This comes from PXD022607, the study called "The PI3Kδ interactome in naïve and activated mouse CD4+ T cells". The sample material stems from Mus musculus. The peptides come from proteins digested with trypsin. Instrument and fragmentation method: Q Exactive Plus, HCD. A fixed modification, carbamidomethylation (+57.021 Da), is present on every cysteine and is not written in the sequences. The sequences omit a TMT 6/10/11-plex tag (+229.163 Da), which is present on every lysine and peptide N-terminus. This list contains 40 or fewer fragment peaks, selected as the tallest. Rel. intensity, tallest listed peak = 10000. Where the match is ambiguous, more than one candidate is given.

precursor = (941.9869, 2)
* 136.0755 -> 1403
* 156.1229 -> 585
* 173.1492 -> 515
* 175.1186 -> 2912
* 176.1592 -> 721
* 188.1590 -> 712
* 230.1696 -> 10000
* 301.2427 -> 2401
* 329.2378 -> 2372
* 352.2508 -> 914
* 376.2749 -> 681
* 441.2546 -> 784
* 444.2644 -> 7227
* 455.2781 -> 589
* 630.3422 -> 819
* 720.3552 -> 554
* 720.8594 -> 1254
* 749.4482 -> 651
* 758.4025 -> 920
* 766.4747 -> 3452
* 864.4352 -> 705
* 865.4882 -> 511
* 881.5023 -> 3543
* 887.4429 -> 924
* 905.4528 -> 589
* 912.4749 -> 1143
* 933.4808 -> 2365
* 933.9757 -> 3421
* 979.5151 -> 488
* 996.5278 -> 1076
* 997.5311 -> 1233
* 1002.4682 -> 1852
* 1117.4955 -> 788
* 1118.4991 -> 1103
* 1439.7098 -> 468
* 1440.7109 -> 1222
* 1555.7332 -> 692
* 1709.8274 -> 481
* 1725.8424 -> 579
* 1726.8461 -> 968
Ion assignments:
175.1186 y1+ +R
766.4747 y4+ +FSK
881.5023 y5+ +D
441.2546 y5++
996.5278 y6+ +N(+0.98)
1439.7098 y9+ +WQE
720.3552 y9++
329.2378 b1+ +V
444.2644 b2+ +D
630.3422 b3+ +W
758.4025 b4+ +Q
887.4429 b5+ +E
1002.4682 b6+ +N(+0.98)
1117.4955 b7+ +D
749.4482 y4-NH3+
301.2427 a1+
933.4808 p-NH3++
230.1696 cleaved tag
933.9757 p-NH3++ iso1
997.5311 y6+ iso1
Match: VDWQEN(+0.98)DFSKR - confident
Mods: deamidation on N6
Formula: C78[13C]8H129N19[15N]2O26
Precursor error: -1.8 ppm
Order not shown by the fragments: F8-K10